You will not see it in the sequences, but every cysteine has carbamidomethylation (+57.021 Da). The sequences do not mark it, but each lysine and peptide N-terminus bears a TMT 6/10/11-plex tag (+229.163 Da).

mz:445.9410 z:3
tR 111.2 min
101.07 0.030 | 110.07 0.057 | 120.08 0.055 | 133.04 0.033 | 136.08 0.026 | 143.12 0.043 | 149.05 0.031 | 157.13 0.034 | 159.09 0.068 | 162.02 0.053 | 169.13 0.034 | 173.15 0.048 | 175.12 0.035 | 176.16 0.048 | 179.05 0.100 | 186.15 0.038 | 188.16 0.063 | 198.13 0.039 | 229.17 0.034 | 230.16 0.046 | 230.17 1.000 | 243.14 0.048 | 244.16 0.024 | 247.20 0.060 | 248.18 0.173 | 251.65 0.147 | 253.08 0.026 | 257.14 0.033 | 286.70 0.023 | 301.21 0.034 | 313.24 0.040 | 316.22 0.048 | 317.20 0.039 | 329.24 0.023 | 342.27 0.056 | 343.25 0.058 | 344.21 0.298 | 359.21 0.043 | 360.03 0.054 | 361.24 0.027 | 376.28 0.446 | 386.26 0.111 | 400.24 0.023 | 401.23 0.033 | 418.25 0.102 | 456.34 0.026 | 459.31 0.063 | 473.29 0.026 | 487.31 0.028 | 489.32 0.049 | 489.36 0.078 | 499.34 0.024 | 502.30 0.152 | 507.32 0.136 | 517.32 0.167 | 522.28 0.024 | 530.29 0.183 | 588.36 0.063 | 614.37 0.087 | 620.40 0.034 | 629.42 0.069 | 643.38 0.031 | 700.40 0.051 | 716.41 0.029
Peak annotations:
376.28  y1
507.32  y2
620.40  y3
317.20  b1
418.25  b2
517.32  b3
588.36  b4
716.41  b5
400.24  b2-H2O
489.32  a3
101.07  imm Q
230.17  whole tag
Proposed peptides:
1. STVAQLMK (99%)
Mods: only the fixed ones
Calculated monoisotopic mass: 1334.7998 Da
Error: +1.1 ppm
Explained intensity: 41%
Bonds covered: 7 of 7
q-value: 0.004
Stretches of unproven order: none

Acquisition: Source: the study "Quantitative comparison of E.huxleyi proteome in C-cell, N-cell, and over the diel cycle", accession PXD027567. The sample material stems from Emiliania huxleyi. The proteins were cleaved with trypsin. Measured on Q Exactive HF (HCD).